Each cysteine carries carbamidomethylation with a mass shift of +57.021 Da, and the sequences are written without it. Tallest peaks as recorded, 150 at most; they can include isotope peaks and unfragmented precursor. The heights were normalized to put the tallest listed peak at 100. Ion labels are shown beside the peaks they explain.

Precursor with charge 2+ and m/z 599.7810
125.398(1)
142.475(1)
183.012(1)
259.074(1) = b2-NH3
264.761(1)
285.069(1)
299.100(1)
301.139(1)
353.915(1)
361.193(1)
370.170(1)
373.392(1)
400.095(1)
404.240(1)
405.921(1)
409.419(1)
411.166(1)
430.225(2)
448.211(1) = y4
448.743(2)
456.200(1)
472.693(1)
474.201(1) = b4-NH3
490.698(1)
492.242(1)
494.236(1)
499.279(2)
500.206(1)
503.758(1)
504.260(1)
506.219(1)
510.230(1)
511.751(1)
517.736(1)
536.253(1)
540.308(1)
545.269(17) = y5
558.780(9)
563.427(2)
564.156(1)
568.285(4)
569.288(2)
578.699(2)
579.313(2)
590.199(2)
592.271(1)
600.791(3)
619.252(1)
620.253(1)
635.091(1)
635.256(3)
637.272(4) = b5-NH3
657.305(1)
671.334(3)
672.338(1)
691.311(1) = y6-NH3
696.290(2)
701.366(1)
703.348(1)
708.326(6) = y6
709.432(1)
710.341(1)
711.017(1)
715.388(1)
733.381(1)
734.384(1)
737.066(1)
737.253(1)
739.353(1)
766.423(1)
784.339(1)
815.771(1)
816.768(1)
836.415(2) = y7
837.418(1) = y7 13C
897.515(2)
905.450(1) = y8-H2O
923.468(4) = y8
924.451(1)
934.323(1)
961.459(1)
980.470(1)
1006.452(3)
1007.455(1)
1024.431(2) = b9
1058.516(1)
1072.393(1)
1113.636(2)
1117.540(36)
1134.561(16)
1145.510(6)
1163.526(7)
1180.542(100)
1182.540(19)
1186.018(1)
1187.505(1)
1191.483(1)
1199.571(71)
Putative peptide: QM(+15.99)SKYPSGER (prob. 90%)
Molecular formula: C49H79N15O18S; Theoretical neutral mass: 1197.5448 Da; Error: +2.2 ppm; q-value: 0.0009; Residues whose order the peaks leave open: Q1-M2, S7-E9

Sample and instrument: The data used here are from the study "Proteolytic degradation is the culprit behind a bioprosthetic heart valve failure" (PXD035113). In terms of species, the sample is from Homo sapiens. The proteins were cleaved with trypsin. Analysis was carried out on maXis.